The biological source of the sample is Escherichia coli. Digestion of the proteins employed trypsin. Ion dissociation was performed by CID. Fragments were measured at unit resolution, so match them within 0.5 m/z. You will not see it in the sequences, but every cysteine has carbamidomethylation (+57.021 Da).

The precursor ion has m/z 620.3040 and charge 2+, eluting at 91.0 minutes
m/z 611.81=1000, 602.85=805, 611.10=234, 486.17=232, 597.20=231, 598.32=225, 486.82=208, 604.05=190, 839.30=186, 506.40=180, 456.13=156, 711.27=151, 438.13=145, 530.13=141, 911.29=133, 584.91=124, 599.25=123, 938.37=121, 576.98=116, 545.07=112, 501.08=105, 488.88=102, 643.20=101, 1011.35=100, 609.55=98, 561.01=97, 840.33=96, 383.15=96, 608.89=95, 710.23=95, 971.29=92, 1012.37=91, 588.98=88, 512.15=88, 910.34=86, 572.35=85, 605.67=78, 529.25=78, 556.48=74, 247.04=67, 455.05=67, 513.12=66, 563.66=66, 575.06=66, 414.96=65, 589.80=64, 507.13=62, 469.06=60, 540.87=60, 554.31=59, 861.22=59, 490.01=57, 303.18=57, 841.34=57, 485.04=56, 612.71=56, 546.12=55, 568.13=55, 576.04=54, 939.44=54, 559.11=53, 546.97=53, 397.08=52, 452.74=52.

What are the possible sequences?
1) DLTAEIW(+31.99)FGR, 85%

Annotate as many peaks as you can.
{"597.20": "y4", "710.23": "y5", "839.30": "y6", "910.34": "y7", "1011.35": "y8", "506.40": "y8^2", "530.13": "b5", "643.20": "b6", "861.22": "b7", "383.15": "b4-H2O", "512.15": "b5-H2O", "611.10": "parent-H2O^2", "840.33": "y6 isotope"}

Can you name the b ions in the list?
b5, b6 and b7.

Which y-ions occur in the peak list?
y4, y5, y6, y7 and y8.

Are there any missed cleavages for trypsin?
No missed sites.